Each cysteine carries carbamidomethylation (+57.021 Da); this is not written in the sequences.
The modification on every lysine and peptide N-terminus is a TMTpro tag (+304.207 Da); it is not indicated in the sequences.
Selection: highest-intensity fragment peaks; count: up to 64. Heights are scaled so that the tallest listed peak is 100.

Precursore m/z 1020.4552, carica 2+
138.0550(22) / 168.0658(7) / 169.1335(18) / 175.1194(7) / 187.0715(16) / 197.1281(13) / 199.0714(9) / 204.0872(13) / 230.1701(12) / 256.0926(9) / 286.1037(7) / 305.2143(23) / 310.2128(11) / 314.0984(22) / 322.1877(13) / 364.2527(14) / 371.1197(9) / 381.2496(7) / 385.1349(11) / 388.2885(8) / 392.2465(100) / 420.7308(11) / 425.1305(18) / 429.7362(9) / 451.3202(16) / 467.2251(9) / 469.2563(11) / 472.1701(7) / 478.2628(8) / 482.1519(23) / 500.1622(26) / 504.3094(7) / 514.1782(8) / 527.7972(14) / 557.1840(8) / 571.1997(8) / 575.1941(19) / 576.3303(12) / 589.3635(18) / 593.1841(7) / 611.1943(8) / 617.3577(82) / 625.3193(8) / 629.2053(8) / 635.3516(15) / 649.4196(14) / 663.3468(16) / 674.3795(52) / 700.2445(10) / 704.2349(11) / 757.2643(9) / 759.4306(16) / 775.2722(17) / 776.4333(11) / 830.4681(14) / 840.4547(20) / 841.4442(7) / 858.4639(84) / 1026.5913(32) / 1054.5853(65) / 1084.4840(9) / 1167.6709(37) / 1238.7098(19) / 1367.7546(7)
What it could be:
#1 SPQGPSPVLAEDS[Phospho]EGEG	fairly confident
Chemical formula: C76[13C]7H132N19[15N]2O36P; Monoisotopic mass: 2038.9057 Da; Mass error: -4.8 ppm; Species: Homo sapiens; Observed mass: 2038.896 Da; Residues whose order the peaks leave open: P2-Q3, P5-S6, P7-V8, D12-G17
Assignments: int PV-CO 169.1335, y2-H2O 187.0715, int PV 197.1281, tag ion 305.2143, int PVL 310.2128, a1 364.2527, int PVLA 381.2496, b1 392.2465, int PQGPS 467.2251, y6-H3PO4 575.1941, a3 589.3635, b3 617.3577, int PVLAED 625.3193, b4 674.3795, y7-H3PO4 704.2349, y8-H3PO4 775.2722, a6 830.4681, b6-H2O 840.4547, b6-NH3 841.4442, b6 858.4639, a8 1026.5913, b8 1054.5853, y11-H3PO4 1084.4840, b9 1167.6709, b10 1238.7098, b11 1367.7546

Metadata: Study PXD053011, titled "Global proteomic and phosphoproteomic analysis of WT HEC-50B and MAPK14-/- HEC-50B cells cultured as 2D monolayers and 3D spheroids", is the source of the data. Organism(s): Homo sapiens. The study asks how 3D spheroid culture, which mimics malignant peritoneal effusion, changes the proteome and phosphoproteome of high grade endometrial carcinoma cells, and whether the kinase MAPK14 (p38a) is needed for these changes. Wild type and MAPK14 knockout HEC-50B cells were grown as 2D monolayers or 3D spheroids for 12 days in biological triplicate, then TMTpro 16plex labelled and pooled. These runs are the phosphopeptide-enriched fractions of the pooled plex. Recorded for this sample: strain: HEC-50B; material: cells; time: 12 days culture; extract: phosphopeptides (Fe-NTA enrichment); mixed conditions: wild type and MAPK14 knockout, 2D monolayer and 3D spheroid; fraction: 4. Peptides were produced with trypsin as the protease. Tandem mass spectra were obtained on Orbitrap Exploris 480 by means of HCD fragmentation.